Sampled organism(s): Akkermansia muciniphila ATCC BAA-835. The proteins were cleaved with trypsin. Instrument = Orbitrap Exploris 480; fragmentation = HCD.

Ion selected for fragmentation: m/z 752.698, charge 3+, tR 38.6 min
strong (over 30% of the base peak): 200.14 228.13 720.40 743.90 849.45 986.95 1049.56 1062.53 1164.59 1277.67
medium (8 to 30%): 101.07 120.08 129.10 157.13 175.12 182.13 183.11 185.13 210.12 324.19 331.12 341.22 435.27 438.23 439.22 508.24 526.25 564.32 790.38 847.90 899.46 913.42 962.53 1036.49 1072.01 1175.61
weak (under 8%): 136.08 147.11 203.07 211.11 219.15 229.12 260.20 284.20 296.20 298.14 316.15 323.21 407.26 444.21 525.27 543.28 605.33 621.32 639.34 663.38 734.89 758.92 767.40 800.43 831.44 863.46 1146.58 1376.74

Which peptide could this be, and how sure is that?
#1 IAVFMDAERMNDEAANAFLK: 0.99

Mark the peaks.
| m/z | ion |
|---|---|
| 120.08 | Imm-F |
| 129.10 | y1-H2O |
| 147.11 | y1 |
| 157.13 | a2 |
| 185.13 | b2 |
| 260.20 | y2 |
| 284.20 | b3 |
| 407.26 | y3 |
| 663.38 | y6 |
| 790.38 | y14++ |
| 847.90 | y15++ |
| 863.46 | y8 |
| 913.42 | y16++ |
| 986.95 | y17++ |
| 1036.49 | y18++ |
| 1072.01 | y19++ |
Probable co-eluting peptide: SDQIYFFDTTLR/2 at m/z 753.37, with y1 175.12, b2 203.07, b3 331.12, b4 444.21, y5 605.33, y7 899.46, y8 1062.53, y9 1175.61